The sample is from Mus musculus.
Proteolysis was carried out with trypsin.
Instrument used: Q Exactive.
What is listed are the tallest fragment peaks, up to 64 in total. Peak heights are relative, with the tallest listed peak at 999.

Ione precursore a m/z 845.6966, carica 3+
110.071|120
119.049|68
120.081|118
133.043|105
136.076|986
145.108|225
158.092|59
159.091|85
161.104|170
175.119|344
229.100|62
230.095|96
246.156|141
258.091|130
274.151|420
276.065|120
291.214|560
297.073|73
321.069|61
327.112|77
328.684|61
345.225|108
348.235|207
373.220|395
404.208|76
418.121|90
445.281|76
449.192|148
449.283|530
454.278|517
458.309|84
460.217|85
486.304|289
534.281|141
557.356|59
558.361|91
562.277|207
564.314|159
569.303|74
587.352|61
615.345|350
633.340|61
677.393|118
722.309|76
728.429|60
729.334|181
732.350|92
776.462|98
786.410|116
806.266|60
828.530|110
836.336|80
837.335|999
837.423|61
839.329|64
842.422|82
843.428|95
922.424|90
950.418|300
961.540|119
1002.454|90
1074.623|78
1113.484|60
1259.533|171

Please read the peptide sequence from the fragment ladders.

The precursor m/z of 845.6966 at charge 3+ translates to a neutral mass of 2534.068 Da.

Starting from water plus a proton (19.018), the y series reads from the C-terminus:
y1 291.214: +272.196 = K(+144.10)
y2 454.278: +163.064 = Y
y3 569.303: +115.025 = D
y4 729.334: +160.031 = C(+57.02)
y5 842.422: +113.088 = L/I
y6 1002.454: +160.032 = C(+57.02)
y8 1259.533: +257.079 = tentatively C(+57.02) + P, order unknown
Delta mass, final y ion to intact peptide (MH+): 1275.54 = a gap, left open

In the b series, reading runs from the N-terminus and begins at a proton (1.007):
b 449.192: +448.185 = a gap, left open
b 562.277: +113.085 = L/I
b 722.309: +160.032 = C(+57.02)
b 837.335: +115.026 = D
b 950.418: +113.083 = L/I
b 1113.484: +163.066 = Y

Between the cleavages of b 1113.484 and y 1259.533, by the precursor mass: 163.07 = Y

From these steps alone: [gap 448.185]LC(cam)DLYY[gap 257.079]C(cam)LC(cam)DYK(itraq4). L = Leu or Ile.

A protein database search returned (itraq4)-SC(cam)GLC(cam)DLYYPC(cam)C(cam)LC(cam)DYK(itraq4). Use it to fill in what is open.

(itraq4)-SC(cam)G accounts for the 448.185 gap (calc. 448.186).
PC(cam) accounts for the 257.079 gap (calc. 257.083).
Its calculated mass is 2534.065 Da, and the precursor gives 2534.068.

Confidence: 99%
Fragment assignments: 291.21 y(1), 454.28 y(2), 569.30 y(3), 729.33 y(4), 842.42 y(5), 1002.45 y(6), 1259.53 y(8), 449.19 b(3), 562.28 b(4), 722.31 b(5), 837.34 b(6), 950.42 b(7), 1113.48 b(8), 534.28 a(4), 922.42 a(7), 230.10 int(PC(cam)-28), 258.09 int(PC(cam)), 276.07 int(C(cam)D), 321.07 int(C(cam)C(cam)), 418.12 int(PC(cam)C(cam)), 806.27 int(PC(cam)C(cam)LC(cam)D), 133.04 imm C(cam), 136.08 imm Y, 145.11 intact tag